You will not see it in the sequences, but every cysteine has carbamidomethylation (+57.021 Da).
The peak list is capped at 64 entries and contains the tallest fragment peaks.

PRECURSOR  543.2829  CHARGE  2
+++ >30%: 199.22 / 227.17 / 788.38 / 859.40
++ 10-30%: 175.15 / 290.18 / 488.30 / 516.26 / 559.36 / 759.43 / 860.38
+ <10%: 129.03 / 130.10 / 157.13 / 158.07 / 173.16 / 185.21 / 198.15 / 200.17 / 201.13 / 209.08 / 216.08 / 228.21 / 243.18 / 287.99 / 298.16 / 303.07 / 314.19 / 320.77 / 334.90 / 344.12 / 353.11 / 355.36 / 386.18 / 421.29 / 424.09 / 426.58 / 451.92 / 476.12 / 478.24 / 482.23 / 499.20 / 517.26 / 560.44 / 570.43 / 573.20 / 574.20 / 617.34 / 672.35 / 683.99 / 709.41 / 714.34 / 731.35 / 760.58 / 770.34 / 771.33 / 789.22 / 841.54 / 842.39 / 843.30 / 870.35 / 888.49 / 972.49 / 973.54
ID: LLAGNTPEDR
Posterior probability: 99%
Intensity explained: 70% | Protein match: Nuclease (MSMEI_0363, I7G300) | Species: Mycolicibacterium smegmatis | Order not shown by the fragments: P7-E8
Marked peaks: y1-H2O 157.13, y1-NH3 158.07, y1 175.15, a2 199.22, b2 227.17, y2 290.18, b3 298.16, b4 355.36, y4-NH3 499.20, y4 516.26, y4+i 517.26, b6 570.43, y5 617.34, y6-NH3 714.34, y6 731.35, y7-H2O 770.34, y7-NH3 771.33, y7 788.38, y7+i 789.22, y8-NH3 842.39, y8-NH3+i 843.30, y8 859.40, y8+i 860.38, y9 972.49, y9+i 973.54

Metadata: This sample is of Mycolicibacterium smegmatis origin. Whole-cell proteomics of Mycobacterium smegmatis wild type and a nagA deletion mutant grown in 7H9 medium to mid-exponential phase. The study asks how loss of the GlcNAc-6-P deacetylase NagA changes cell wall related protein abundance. Conditions of this sample: material: whole cells; medium: Middlebrook 7H9; time: mid-exponential phase (OD600 0.8); genotype: wild type. Proteolytic enzyme: trypsin. Spectra from Orbitrap Fusion. MS2 resolution: low (0.5 m/z tolerance).